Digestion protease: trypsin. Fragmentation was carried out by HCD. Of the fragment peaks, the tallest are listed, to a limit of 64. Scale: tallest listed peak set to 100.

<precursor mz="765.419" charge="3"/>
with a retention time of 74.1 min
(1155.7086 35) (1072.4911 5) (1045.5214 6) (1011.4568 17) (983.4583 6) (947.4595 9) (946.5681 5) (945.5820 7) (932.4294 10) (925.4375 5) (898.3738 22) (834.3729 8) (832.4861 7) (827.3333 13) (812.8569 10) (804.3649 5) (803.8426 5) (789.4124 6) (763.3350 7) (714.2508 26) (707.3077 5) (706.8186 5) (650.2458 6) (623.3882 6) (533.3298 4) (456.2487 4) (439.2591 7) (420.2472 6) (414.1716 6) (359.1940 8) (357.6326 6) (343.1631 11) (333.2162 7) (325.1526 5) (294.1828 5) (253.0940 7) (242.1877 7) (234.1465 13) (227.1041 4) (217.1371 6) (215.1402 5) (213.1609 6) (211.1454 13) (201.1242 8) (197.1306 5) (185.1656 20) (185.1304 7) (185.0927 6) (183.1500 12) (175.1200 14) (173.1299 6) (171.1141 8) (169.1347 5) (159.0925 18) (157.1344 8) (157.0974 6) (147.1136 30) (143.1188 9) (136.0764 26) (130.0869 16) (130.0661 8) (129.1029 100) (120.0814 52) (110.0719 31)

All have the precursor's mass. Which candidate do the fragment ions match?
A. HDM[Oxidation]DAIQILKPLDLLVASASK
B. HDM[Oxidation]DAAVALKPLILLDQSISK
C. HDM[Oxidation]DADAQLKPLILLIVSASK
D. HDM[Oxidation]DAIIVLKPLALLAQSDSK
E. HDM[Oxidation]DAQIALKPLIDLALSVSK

E (HDM[Oxidation]DAQIALKPLIDLALSVSK).

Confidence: 0.99
Peak identities: 110.07: imm(H) | 129.10: y1-H2O | 130.09: y1-NH3 | 147.11: y1 | 234.15: y2 | 253.09: b2 | 333.22: y3 | 357.63: b6 2+ | 414.17: b7 2+ | 420.25: y4 | 439.26: int PLID | 533.33: y5 | 714.25: b6 | 763.34: b7-CH4SO | 789.41: b14 2+ | 827.33: b7 | 832.49: y8 | 834.37: b8-CH4SO | 898.37: b8 | 947.46: b9-CH4SO | 1011.46: b9 | 1155.71: y11